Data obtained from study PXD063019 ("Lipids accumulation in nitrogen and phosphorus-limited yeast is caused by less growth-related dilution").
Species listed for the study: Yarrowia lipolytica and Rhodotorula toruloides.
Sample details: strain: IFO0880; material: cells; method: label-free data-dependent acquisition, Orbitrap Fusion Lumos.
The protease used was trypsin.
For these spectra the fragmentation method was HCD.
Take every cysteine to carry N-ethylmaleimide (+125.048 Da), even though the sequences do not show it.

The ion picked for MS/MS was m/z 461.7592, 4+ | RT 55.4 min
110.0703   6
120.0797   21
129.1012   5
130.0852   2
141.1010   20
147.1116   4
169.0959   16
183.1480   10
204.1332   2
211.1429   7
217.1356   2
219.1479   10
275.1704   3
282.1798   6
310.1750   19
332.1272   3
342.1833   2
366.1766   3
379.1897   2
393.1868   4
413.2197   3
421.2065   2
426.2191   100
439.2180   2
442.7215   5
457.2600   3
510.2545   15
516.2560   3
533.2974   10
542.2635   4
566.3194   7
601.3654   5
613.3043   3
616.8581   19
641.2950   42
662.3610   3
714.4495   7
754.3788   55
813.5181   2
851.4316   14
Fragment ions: y1 = 147.1116; y2 = 204.1332; y3 = 275.1704; y6 = 601.3654; y7 = 714.4495; y8 = 813.5181; y13++ = 616.8581; y14+++ = 457.2600; y16+++ = 533.2974; y17+++ = 566.3194; b10++ = 516.2560; y1-H2O = 129.1012; y1-NH3 = 130.0852; a2 = 219.1479; internal-DLH = 366.1766; imm(H) = 110.0703; imm(F) = 120.0797
Suggested sequence: FVDLHPGGAHVLVQVAGK - 0.99
Molecular formula: C85H134N24O22 | Precursor mass error: -1.5 ppm | Share of listed intensity explained: 25% | Backbone bonds with an ion: 10 of 17 | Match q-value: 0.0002 | Observed mass: 1843.008 Da